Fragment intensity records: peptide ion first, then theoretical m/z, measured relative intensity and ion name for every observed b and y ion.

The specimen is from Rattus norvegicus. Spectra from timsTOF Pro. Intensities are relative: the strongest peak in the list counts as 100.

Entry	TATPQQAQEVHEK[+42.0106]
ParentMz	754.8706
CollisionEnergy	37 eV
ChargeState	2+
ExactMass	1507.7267
Peak | mass/charge | INTENSITY | assignment
---: | ---: | ---: | ---:
1 | 274.140 | 54.44 | b3
2 | 318.166 | 52.05 | y2
3 | 455.225 | 71.00 | y3
4 | 554.293 | 31.96 | y4
5 | 627.310 | 100.00 | b6
6 | 683.336 | 46.75 | y5
7 | 698.347 | 40.23 | b7
8 | 811.394 | 36.69 | y6
9 | 826.405 | 33.72 | b8
10 | 882.432 | 41.43 | y7
11 | 955.448 | 15.98 | b9
12 | 1010.490 | 15.38 | y8
13 | 1054.516 | 24.26 | b10
14 | 1138.549 | 42.60 | y9
15 | 1191.575 | 14.20 | b11
16 | 1235.601 | 21.90 | y10
17 | 1336.649 | 22.49 | y11

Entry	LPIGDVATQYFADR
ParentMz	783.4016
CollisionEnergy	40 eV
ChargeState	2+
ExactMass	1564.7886
Peak | mass/charge | INTENSITY | assignment
---: | ---: | ---: | ---:
1 | 211.144 | 28.91 | b2
2 | 290.146 | 14.78 | y2
3 | 324.228 | 15.45 | b3
4 | 361.183 | 20.17 | y3
5 | 381.250 | 15.86 | b4
6 | 496.277 | 49.05 | b5
7 | 508.251 | 44.48 | y4
8 | 595.345 | 64.50 | b6
9 | 666.382 | 15.86 | b7
10 | 671.315 | 59.67 | y5
11 | 767.430 | 7.79 | b8
12 | 799.373 | 26.61 | y6
13 | 895.488 | 16.53 | b9
14 | 900.421 | 59.28 | y7
15 | 971.458 | 100.00 | y8
16 | 1058.552 | 6.05 | b10
17 | 1070.526 | 53.52 | y9
18 | 1185.553 | 8.60 | y10
19 | 1205.620 | 6.05 | b11
20 | 1242.575 | 85.89 | y11
21 | 1276.657 | 8.60 | b12
22 | 1355.659 | 28.37 | y12
23 | 1391.684 | 7.39 | b13
24 | 1452.712 | 3.23 | y13

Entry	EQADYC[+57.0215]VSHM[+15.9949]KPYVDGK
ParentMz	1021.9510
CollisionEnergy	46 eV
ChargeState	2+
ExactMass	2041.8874
Peak | mass/charge | INTENSITY | assignment
---: | ---: | ---: | ---:
1 | 329.146 | 100.00 | b3
2 | 444.173 | 45.29 | b4
3 | 581.293 | 55.66 | y5
4 | 607.236 | 45.29 | b5
5 | 678.346 | 19.81 | y6
6 | 953.476 | 90.58 | y8
7 | 1177.567 | 48.12 | y10

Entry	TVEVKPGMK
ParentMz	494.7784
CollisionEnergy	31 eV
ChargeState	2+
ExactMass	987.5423
Peak | mass/charge | INTENSITY | assignment
---: | ---: | ---: | ---:
1 | 201.123 | 4.74 | b2
2 | 278.153 | 38.43 | y2
3 | 429.234 | 21.06 | b4
4 | 432.228 | 100.00 | y4
5 | 560.323 | 37.38 | y5
6 | 659.391 | 24.21 | y6
7 | 711.404 | 27.37 | b7
8 | 788.433 | 61.57 | y7